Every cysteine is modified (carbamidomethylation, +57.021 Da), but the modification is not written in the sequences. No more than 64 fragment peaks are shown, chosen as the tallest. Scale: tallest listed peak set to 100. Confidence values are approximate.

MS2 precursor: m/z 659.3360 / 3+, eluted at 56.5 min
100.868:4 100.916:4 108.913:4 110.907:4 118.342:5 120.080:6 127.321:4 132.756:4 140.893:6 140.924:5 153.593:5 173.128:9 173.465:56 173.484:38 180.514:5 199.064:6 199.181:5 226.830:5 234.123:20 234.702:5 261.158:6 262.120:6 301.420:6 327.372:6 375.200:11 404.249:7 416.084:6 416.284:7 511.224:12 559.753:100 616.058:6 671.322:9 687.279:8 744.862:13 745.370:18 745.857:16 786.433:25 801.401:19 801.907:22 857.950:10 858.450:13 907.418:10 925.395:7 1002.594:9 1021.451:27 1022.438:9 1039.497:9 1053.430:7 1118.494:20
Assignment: NFLLFDMATHPVADTGVK
Confidence in the match: highly likely
Other candidates: none found
Modified residues: none
Elemental formula: C90H138N22O26S
Share of listed intensity explained: 29%
Cleavages seen: 6 of 17
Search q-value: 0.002
Taxon: Schizosaccharomyces japonicus
Measured neutral mass: 1974.986 Da
Interpreted peaks: imm. F (120.08), a2 (234.12), b2 (262.12), b3 (375.20), y4 (404.25), y13++ (671.32), y14++ (744.86), y14++ isotope (745.37), y8 (786.43), y15++ (801.40), y15++ isotope (801.91), y16++ (857.95), y16++ isotope (858.45)

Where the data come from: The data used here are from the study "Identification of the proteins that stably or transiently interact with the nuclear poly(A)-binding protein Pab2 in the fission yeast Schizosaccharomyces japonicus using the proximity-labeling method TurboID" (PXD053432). Sampled organism(s): Schizosaccharomyces japonicus. The peptides come from proteins digested with trypsin. The mass spectrometer used was Orbitrap Fusion, with HCD as the fragmentation method.